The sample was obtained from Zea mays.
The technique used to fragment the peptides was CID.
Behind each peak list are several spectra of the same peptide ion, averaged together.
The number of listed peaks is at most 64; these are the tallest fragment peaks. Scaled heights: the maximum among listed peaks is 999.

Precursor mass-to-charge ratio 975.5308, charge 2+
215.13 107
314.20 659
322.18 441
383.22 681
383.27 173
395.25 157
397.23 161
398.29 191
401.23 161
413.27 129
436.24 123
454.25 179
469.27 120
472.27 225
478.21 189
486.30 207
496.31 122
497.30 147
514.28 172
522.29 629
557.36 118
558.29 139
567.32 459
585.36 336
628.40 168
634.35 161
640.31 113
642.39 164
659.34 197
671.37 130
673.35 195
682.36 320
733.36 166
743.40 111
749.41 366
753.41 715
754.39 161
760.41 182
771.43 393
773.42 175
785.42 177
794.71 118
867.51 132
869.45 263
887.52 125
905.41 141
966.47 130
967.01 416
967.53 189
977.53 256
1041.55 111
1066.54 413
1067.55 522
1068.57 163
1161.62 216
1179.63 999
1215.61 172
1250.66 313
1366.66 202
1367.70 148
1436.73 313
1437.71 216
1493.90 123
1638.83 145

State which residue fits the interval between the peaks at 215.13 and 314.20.
The observed gap, 99.07, agrees with the residue mass of valine (V), 99.07.

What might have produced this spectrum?
TIVSLADALTSENISIFR, 99%

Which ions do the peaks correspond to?
- b2, 215.13
- b3, 314.20
- y2, 322.18
- b4-H2O, 383.22
- b4, 401.23
- int(IVSL), 413.27
- b5-H2O, 496.31
- y4, 522.29
- a6, 557.36
- b6, 585.36
- b7-H2O, 682.36
- y6, 749.41
- b8-H2O, 753.41
- b8, 771.43
- precursor-H2O++, 966.47
- precursor-NH3++, 967.01
- b10-H2O, 967.53
- y9, 1066.54
- y9 isotope, 1067.55
- y9 2nd isotope, 1068.57
- y10-H2O, 1161.62
- y10, 1179.63
- y11, 1250.66
- y13, 1436.73
- y13 isotope, 1437.71

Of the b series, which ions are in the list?
b2, b3, b4, b6 and b8.

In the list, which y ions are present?
y2, y4, y6, y9, y10, y11 and y13.

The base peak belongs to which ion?
m/z: 1179.63 | Ion: y10 | Description: the last 10 residues (LTSENISIFR), charge 1+

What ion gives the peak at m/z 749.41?
mz=749.41; ion=y6; description=the last 6 residues (NISIFR), charge 1+